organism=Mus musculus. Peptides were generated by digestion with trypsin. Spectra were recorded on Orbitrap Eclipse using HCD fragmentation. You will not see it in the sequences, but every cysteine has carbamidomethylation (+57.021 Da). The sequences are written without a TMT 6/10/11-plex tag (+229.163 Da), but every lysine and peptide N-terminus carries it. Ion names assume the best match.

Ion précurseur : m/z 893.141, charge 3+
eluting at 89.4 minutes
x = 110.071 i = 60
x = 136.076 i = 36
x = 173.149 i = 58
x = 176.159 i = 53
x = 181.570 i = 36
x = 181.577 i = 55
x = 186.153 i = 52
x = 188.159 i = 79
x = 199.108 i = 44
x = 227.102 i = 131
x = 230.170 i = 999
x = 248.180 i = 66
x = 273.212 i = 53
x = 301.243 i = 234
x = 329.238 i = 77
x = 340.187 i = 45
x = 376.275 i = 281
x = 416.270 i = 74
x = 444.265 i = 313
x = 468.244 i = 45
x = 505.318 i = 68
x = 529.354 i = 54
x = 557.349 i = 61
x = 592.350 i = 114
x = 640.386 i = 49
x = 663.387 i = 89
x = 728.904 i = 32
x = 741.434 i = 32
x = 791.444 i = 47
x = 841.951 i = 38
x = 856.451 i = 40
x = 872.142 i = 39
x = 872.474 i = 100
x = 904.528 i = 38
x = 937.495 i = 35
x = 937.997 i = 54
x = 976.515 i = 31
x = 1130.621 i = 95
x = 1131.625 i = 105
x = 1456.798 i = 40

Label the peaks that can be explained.
| m/z | ion |
|---|---|
| 230.170 | tag ion |
| 301.243 | a1 |
| 329.238 | b1 |
| 340.187 | internal IPE |
| 376.275 | y1 |
| 416.270 | a2 |
| 444.265 | b2 |
| 468.244 | internal PELQ |
| 505.318 | y2 |
| 529.354 | a3 |
| 557.349 | b3 |
| 592.350 | y3 |
| 640.386 | b4-CH4SO |
| 663.387 | y4 |
| 741.434 | b5-CH4SO |
| 791.444 | y5 |
| 904.528 | y6 |
| 1130.621 | y8 |
| 1131.625 | y8 iso1 |

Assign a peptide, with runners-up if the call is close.
VDLM[Oxidation]TSERAEGIPELQASEK (0.99)

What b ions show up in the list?
b1, b2 and b3.

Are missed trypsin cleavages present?
Yes, 1; the enzyme did not cut after R8.

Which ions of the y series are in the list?
y1, y2, y3, y4, y5, y6 and y8.